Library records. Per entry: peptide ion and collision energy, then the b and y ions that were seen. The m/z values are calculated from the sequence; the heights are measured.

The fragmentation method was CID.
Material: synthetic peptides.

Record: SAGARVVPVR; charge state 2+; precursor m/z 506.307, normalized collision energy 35
159.0764 = 5% = b2
175.1190 = 54% = y1
216.0979 = 7% = b3
222.1217 = 1% = b5^2
271.6559 = 4% = b6^2
274.1874 = 2% = y2
285.1921 = 1% = y5^2
287.1350 = 4% = b4
321.1901 = 3% = b7^2
363.2427 = 3% = y6^2
369.7165 = 19% = b8^2
371.2401 = 50% = y3
398.7612 = 6% = y7^2
419.2507 = 14% = b9^2
427.2720 = 10% = y8^2
443.2361 = 17% = b5
462.7905 = 16% = y9^2
470.3085 = 32% = y4
542.3045 = 10% = b6
569.3770 = 47% = y5
641.3729 = 72% = b7
725.4781 = 2% = y6
738.4257 = 2% = b8
837.4941 = 100% = b9

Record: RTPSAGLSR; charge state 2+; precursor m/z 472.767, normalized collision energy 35
175.1190 = 33% = y1
258.1561 = 15% = b2
344.1928 = 19% = y7^2
375.2350 = 4% = y3
385.7114 = 11% = b8^2
394.7167 = 11% = y8^2
432.2565 = 11% = y4
442.2408 = 63% = b4
503.2936 = 7% = y5
513.2780 = 11% = b5
570.2994 = 26% = b6
590.3256 = 7% = y6
683.3835 = 52% = b7
687.3784 = 100% = y7
770.4155 = 59% = b8
788.4261 = 81% = y8

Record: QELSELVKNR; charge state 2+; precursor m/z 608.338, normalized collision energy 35
417.2568 = 100% = y3
479.7876 = 50% = y8^2
516.3253 = 50% = y4
629.4093 = 50% = y5
845.4839 = 100% = y7
958.5680 = 100% = y8

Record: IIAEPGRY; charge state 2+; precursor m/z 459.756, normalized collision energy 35
182.0812 = 23% = y1
227.1754 = 37% = b2
246.6319 = 1% = y4^2
298.2125 = 7% = b3
311.1532 = 3% = y5^2
338.1823 = 1% = y2
346.6718 = 4% = y6^2
369.2189 = 10% = b7^2
395.2037 = 3% = y3
403.2138 = 2% = y7^2
427.2551 = 26% = b4
492.2565 = 40% = y4
621.2991 = 13% = y5
692.3362 = 100% = y6
737.4304 = 51% = b7
805.4203 = 2% = y7

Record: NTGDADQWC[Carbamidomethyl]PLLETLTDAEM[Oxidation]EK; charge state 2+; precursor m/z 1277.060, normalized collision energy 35
423.1908 = 2% = y3
459.1834 = 2% = b5
552.2334 = 4% = y4
574.2103 = 3% = b6
623.2705 = 11% = y5
648.3054 = 2% = y11^2
702.2689 = 4% = b7
704.8474 = 2% = y12^2
738.2974 = 11% = y6
753.3738 = 2% = y13^2
833.3892 = 2% = y14^2
839.3452 = 22% = y7
888.3483 = 8% = b8
926.4288 = 3% = y15^2
952.4292 = 12% = y8
990.4581 = 5% = y16^2
1048.3789 = 20% = b9
1053.4769 = 30% = y9
1083.4901 = 7% = y18^2
1141.0035 = 36% = y19^2
1145.4316 = 5% = b10
1169.5143 = 11% = y20^2
1182.5194 = 42% = y10
1220.0382 = 9% = y21^2
1258.5157 = 23% = b11
1295.6035 = 20% = y11
1371.5997 = 9% = b12
1408.6876 = 5% = y12
1500.6423 = 13% = b13
1505.7404 = 100% = y13
1601.6901 = 13% = b14
1665.7710 = 62% = y14
1714.7742 = 4% = b15
1815.8218 = 5% = b16
1851.8503 = 17% = y15
1930.8488 = 8% = b17
1979.9089 = 7% = y16

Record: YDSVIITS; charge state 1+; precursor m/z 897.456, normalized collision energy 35
279.0975 = 2% = b2
366.1296 = 4% = b3
433.2657 = 8% = y4
465.1980 = 7% = b4
532.3341 = 6% = y5
578.2820 = 73% = b5
619.3661 = 3% = y6
691.3661 = 100% = b6
734.3931 = 4% = y7
792.4138 = 63% = b7

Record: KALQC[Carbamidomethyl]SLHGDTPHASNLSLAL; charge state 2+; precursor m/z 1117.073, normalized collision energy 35
601.3126 = 2% = b5
688.3447 = 1% = b6
717.4141 = 1% = y7
723.3513 = 4% = b13^2
758.8699 = 5% = b14^2
773.4046 = 1% = y15^2
788.4512 = 1% = y8
801.4287 = 9% = b7
802.3859 = 7% = b15^2
816.9207 = 2% = y16^2
859.4073 = 12% = b16^2
915.9494 = 23% = b17^2
925.5101 = 9% = y9
938.4877 = 24% = b8
959.4655 = 19% = b18^2
960.9653 = 3% = y18^2
995.5091 = 7% = b9
1016.0074 = 56% = b19^2
1017.5073 = 7% = y19^2
1022.5629 = 21% = y10
1051.5260 = 100% = b20^2
1053.0259 = 14% = y20^2
1123.6106 = 3% = y11
1211.5837 = 22% = b11
1238.6376 = 3% = y12
1295.6591 = 15% = y13
1308.6365 = 2% = b12
1432.7179 = 13% = y14
1445.6954 = 10% = b13
1516.7325 = 13% = b14
1545.8020 = 2% = y15
1603.7645 = 2% = b15
1632.8340 = 2% = y16
1792.8646 = 3% = y17

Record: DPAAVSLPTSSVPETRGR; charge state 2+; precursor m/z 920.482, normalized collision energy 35
489.2892 = 1% = y4
814.4530 = 3% = y7
862.9681 = 100% = y17^2
1186.6174 = 2% = y11

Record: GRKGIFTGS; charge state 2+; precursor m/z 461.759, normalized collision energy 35
163.0713 = 4% = y2
214.1299 = 8% = b2
264.1190 = 20% = y3
330.2030 = 20% = b6^2
342.2248 = 16% = b3
380.7269 = 96% = b7^2
399.2463 = 12% = b4
409.2376 = 96% = b8^2
411.1874 = 28% = y4
433.2481 = 4% = y8^2
512.3303 = 72% = b5
659.3987 = 100% = b6
709.3879 = 8% = y7
760.4464 = 16% = b7

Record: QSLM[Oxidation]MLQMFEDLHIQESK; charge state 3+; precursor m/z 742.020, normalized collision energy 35
216.0979 = 3% = b2
234.1448 = 19% = y2
329.1819 = 7% = b3
363.1874 = 10% = y3
371.1981 = 15% = y6^2
427.7402 = 25% = y7^2
476.2173 = 3% = b4
485.2536 = 16% = y8^2
491.2460 = 22% = y4
549.7749 = 12% = y9^2
604.3301 = 36% = y5
607.2578 = 13% = b5
623.3091 = 40% = y10^2
688.8294 = 63% = y11^2
720.3419 = 36% = b6
741.3890 = 3% = y6
752.8586 = 34% = y12^2
809.4007 = 100% = y13^2
810.8646 = 40% = b13^2
848.4005 = 7% = b7
854.4730 = 9% = y7
867.4066 = 12% = b14^2
874.9210 = 31% = y14^2
931.4359 = 6% = b15^2
948.4387 = 67% = y15^2
969.5000 = 19% = y8
979.4410 = 4% = b8
995.9572 = 9% = b16^2
1004.9807 = 48% = y16^2
1039.4733 = 22% = b17^2
1048.4967 = 13% = y17^2
1098.5426 = 13% = y9
1126.5094 = 1% = b9
1245.6110 = 6% = y10
1376.6515 = 4% = y11